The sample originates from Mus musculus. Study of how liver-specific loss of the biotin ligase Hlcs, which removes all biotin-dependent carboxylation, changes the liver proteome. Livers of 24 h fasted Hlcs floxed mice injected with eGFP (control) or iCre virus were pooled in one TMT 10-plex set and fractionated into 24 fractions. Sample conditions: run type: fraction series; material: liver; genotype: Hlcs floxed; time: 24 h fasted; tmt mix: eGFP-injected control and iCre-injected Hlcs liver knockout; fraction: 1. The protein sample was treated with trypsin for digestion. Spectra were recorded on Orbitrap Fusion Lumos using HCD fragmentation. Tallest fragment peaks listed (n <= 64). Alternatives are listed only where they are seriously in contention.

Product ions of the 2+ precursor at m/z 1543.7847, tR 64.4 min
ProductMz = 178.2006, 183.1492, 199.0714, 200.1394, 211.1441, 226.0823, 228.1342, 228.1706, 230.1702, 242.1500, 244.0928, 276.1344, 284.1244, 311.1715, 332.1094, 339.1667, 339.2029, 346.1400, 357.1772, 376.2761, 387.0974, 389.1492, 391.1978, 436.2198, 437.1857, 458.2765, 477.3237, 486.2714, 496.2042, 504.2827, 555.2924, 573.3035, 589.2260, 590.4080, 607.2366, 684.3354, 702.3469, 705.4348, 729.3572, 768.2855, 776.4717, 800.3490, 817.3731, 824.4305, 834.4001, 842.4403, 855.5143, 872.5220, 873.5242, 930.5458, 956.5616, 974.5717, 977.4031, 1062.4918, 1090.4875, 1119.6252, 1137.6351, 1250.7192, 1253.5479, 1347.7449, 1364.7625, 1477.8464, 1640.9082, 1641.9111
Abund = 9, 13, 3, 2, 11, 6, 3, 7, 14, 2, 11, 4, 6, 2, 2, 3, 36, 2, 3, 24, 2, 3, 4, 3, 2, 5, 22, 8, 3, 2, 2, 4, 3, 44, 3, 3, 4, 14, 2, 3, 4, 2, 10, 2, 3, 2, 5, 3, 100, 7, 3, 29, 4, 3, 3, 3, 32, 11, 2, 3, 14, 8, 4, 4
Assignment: ENIPLQFSEDC[+57.0215]LYLNIYTPADLTK[+229.1629]
Assignment confidence: secure, 99%
Could also be: none
Modifications: carbamidomethylation on C11 and a TMT 6/10/11-plex tag on K24
Elemental formula: C137[13C]4H217N30[15N]O44S
Theoretical neutral mass: 3085.5521 Da
Mass error: +0.9 ppm
Bond coverage: 15 of 23
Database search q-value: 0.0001
Species: Mus musculus
Order not fixed by the main ion series: E1-N2, P4-F7, S8-L12
Fragment annotation: y1 376.2761, y2 477.3237, y3 590.4080, y4 705.4348, y5 776.4717, y6 873.5242, y7 974.5717, y8 1137.6351, y9 1250.7192, y10 1364.7625, y11 1477.8464, y12 1640.9082, b2 244.0928, b3 357.1772, b7 842.4403, y6-H2O 855.5143, y7-H2O 956.5616, y8-H2O 1119.6252, y10-NH3 1347.7449, b2-H2O 226.0823, b3-H2O 339.1667, b4-H2O 436.2198, b7-H2O 824.4305, internal IP-CO 183.1492, internal NI-CO 200.1394, internal IP 211.1441, internal NI 228.1342, internal LQ 242.1500, internal QF 276.1344, internal PAD 284.1244, internal SED 332.1094, internal PLQ 339.2029, internal DC[+57.0215]L 389.1492, internal YLN 391.1978, internal C[+57.0215]LY 437.1857, internal PLQF 486.2714, internal LYLN 504.2827, internal PLQFS 573.3035, internal PLQFSE 702.3469, cleaved tag 230.1702, y12 iso1 1641.9111